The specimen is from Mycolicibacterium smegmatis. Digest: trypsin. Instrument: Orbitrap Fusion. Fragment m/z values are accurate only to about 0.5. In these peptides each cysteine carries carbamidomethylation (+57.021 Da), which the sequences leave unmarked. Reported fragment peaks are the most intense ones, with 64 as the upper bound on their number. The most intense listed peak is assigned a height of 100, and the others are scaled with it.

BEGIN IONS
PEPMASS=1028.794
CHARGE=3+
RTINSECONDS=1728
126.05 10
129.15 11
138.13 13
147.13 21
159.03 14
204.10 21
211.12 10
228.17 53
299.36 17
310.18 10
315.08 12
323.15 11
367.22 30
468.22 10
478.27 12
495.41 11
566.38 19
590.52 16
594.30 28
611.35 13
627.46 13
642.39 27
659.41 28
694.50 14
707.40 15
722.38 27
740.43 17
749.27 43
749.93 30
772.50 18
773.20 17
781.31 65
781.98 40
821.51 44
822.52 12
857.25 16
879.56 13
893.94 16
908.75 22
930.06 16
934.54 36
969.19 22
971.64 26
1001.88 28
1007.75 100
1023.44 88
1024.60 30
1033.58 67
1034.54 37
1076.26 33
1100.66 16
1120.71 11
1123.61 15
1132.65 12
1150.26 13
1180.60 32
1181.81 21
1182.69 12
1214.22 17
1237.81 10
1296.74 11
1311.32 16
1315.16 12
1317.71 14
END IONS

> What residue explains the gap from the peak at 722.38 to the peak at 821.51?
Delta = 99.13; match: valine (V) (residue mass 99.07).

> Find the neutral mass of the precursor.
First m/z − 1.00728, then × 3: 3083.360 Da.

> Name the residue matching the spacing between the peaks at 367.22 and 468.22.
That is a gap of 101.00, so it matches threonine (T) (residue mass 101.05).

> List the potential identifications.
VQATGHQVIWQCDPM[Oxidation]HGNTHESSTGYK (prob. 99%)

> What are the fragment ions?
y14²⁺: 781.31
b2: 228.17
b8: 821.51
b9: 934.54
y18²⁺: 1076.26
y11: 1180.60
y3: 367.22
y12²⁺: 659.41
b6: 594.30
b7: 722.38
y6: 642.39
y1: 147.13
a6: 566.38
y10: 1123.61
y12: 1317.71
imm W: 159.03
b8 M+1: 822.52
y19²⁺: 1132.65
y1-H2O: 129.15
b10: 1120.71
b2-NH3: 211.12
y2: 310.18
y4: 468.22

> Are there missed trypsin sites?
No missed sites.

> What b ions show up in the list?
b2, b6, b7, b8, b9 and b10.